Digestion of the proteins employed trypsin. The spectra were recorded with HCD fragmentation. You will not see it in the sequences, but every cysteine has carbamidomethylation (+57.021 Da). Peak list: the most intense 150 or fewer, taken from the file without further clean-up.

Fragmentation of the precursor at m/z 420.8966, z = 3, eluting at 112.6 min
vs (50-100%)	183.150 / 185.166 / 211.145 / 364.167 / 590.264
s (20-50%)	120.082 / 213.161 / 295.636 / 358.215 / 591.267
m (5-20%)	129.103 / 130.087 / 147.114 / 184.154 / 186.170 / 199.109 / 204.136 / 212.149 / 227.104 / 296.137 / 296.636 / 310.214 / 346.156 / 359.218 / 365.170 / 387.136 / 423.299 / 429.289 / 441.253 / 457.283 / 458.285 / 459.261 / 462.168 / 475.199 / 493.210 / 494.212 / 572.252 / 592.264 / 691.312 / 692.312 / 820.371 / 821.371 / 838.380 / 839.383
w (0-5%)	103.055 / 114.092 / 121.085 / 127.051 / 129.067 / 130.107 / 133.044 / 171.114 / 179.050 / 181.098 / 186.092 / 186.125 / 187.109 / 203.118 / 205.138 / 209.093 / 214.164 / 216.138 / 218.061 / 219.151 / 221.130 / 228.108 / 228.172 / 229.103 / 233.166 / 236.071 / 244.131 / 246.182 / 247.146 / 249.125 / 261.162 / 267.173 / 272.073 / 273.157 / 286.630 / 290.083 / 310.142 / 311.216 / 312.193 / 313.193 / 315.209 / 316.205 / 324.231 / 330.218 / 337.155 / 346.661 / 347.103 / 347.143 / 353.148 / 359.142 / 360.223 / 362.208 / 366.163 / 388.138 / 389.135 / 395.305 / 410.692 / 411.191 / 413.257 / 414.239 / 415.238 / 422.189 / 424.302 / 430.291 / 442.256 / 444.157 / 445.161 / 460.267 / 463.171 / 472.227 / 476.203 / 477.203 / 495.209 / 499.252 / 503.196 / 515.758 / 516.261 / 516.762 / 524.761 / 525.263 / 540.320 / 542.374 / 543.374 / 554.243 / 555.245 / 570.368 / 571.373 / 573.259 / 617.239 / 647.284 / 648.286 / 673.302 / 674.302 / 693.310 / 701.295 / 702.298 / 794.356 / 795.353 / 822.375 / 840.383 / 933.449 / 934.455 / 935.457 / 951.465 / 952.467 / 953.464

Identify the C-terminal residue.
Lysine (K)

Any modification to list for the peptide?
Yes; deamidation on Q8.

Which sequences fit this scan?
VIPLFTPQ(deam)CGK
Estimated confidence: 99%

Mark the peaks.
183.15 → internal IP-CO
185.17 → a2
590.26 → y5
211.15 → internal IP
364.17 → y3
295.64 → y5^2
120.08 → imm. F
591.27 → y5 13C
358.22 → internal PLF
213.16 → b2
493.21 → y4
296.14 → y5^2 13C
475.20 → y4-H2O
184.15 → internal IP-CO 13C
129.10 → y1-H2O
387.14 → internal PQ(deam)C
227.10 → internal PQ(deam)
212.15 → internal IP 13C
838.38 → y7
186.17 → a2 13C
204.14 → y2
592.26 → y5 13C2
365.17 → y3 13C
691.31 → y6
310.21 → b3
839.38 → y7 13C
359.22 → internal PLF 13C
199.11 → internal TP
820.37 → y7-H2O
346.16 → y6^2
147.11 → y1
423.30 → b4
296.64 → y5^2 13C2
692.31 → y6 13C
821.37 → y7-H2O 13C
130.09 → y1-NH3
459.26 → internal PLFT
494.21 → y4 13C
476.20 → y4-H2O 13C
570.37 → b5
840.38 → y7 13C2
133.04 → imm. C(cam)
951.47 → y8
249.13 → internal FT
388.14 → internal PQ(deam)C 13C
121.09 → imm. F 13C
214.16 → b2 13C
347.14 → y3-NH3
444.16 → internal PQ(deam)CG
186.13 → y2-H2O
233.17 → internal LF-CO
516.26 → y9-H2O^2 13C
221.13 → internal FT-CO
515.76 → y9-H2O^2
952.47 → y8 13C
822.38 → y7-H2O 13C2
311.22 → b3 13C
218.06 → internal CG
181.10 → internal TP-H2O
933.45 → y8-H2O
337.16 → y6-H2O^2
261.16 → internal LF
542.37 → a5
673.30 → y6-H2O
187.11 → y2-NH3
693.31 → y6 13C2
516.76 → y9-H2O^2 13C2
477.20 → y4-H2O 13C2
460.27 → internal PLFT 13C
290.08 → internal Q(deam)C
571.37 → b5 13C
395.31 → a4
171.11 → internal TP-CO
424.30 → b4 13C
360.22 → internal PLF 13C2
674.30 → y6-H2O 13C
934.46 → y8-H2O 13C
228.11 → internal PQ(deam) 13C
130.11 → y1-H2O 13C
205.14 → y2 13C
543.37 → a5 13C
347.10 → internal Q(deam)CG
445.16 → internal PQ(deam)CG 13C
410.69 → y7-H2O^2
524.76 → y9^2
362.21 → internal LFT
324.23 → internal IPL
346.66 → y6^2 13C
935.46 → y8-H2O 13C2
953.46 → y8 13C2

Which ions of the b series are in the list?
b2, b3, b4 and b5.

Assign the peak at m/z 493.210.
At m/z 493.210 the ion is y4, which denotes the last 4 residues (QCGK), charge 1+.